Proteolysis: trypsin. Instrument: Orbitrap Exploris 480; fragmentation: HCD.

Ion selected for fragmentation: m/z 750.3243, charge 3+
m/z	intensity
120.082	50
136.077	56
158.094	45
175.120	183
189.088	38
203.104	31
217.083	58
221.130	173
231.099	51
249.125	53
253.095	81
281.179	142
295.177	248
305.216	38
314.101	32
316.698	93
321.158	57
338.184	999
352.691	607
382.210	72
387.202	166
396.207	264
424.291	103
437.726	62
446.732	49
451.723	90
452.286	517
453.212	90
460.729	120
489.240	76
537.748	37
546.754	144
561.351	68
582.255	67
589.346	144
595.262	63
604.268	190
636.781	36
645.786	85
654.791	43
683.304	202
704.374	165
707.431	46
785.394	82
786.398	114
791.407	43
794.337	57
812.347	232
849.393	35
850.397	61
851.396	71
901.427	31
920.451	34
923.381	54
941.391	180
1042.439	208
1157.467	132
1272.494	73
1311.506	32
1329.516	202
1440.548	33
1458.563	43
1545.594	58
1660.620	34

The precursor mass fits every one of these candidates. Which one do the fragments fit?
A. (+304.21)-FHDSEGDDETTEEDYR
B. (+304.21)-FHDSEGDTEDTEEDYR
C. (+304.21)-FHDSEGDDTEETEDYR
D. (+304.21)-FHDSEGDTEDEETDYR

C, sequence (+304.21)-FHDSEGDDTEETEDYR. Count of matched b and y ions: 24 for A, 22 for B, 27 for C and 22 for D.

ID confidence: 99%
Assigned peaks: 338.184 is y2, 352.691 is b3 2+, 452.286 is b1, 396.207 is b4 2+, 295.177 is b2 2+, 812.347 is y6, 1042.439 is y8, 1329.516 is y11, 683.304 is y5, 604.268 is b8 2+, 175.120 is y1, 941.391 is y7, 387.202 is b4-H2O 2+, 704.374 is b3, 589.346 is b2, 546.754 is b7 2+, 1157.467 is y9, 460.729 is b5 2+, 424.291 is a1, 453.212 is y3, 451.723 is b5-H2O 2+, 645.786 is b9-H2O 2+, 253.095 is HD internal, 489.240 is b6 2+, 1272.494 is y10, 561.351 is a2, 582.255 is y4, 595.262 is b8-H2O 2+, 217.083 is SE internal, 1545.594 is y13, 321.158 is y2-NH3, 794.337 is y6-H2O, 136.077 is immonium Y, 923.381 is y7-H2O, 231.099 is TE internal, 120.082 is immonium F, 158.094 is y1-NH3, 791.407 is b4, 654.791 is b9 2+, 1458.563 is y12, 305.216 is cleaved tag, 189.088 is SE-CO internal, 537.748 is b7-H2O 2+, 920.451 is b5, 1660.620 is y14, 1440.548 is y12-H2O, 1311.506 is y11-H2O, 203.104 is TE-CO internal